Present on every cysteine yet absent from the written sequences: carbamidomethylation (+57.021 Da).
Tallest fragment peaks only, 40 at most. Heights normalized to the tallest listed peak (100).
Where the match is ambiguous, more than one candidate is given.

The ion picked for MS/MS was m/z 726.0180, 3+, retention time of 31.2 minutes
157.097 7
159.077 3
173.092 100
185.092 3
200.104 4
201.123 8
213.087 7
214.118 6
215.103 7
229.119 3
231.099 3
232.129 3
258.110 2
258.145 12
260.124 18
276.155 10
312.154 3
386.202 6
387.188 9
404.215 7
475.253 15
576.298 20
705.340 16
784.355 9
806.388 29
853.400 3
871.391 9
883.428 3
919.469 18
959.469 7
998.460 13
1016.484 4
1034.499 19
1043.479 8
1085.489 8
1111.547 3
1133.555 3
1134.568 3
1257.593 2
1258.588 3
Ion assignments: y2 = 276.155, y3 = 404.215, y4 = 475.253, y5 = 576.298, y6 = 705.340, y7 = 806.388, y8 = 919.469, y9 = 1034.499, y10 = 1133.555, b2 = 173.092, b3 = 260.124, b10 = 1043.479, y2-H2O = 258.145, y3-H2O = 386.202, y3-NH3 = 387.188, y9-H2O = 1016.484, a3 = 232.129, internal SP-CO = 157.097, internal AS = 159.077, internal SP = 185.092, internal AQ = 200.104, internal DL-CO = 201.123, internal PD = 213.087, internal VD = 215.103, internal DL = 229.119, internal TE = 231.099, internal QE = 258.110, y10 isotope = 1134.568
Plausible peptides: {"TASPDDRTAQVDLTETAQEK": 0.99}
PTMs: none
Share of listed intensity explained: 83%
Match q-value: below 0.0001
Neutral mass: 2175.032 Da

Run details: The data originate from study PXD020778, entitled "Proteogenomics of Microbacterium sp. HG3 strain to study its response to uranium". The material is from Microbacterium sp. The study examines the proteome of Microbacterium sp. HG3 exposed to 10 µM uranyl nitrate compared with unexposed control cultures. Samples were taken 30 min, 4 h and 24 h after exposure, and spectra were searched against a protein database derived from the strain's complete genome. Recorded for this sample: strain: HG3. Protease for the digest: trypsin. Spectra were acquired on Q Exactive HF.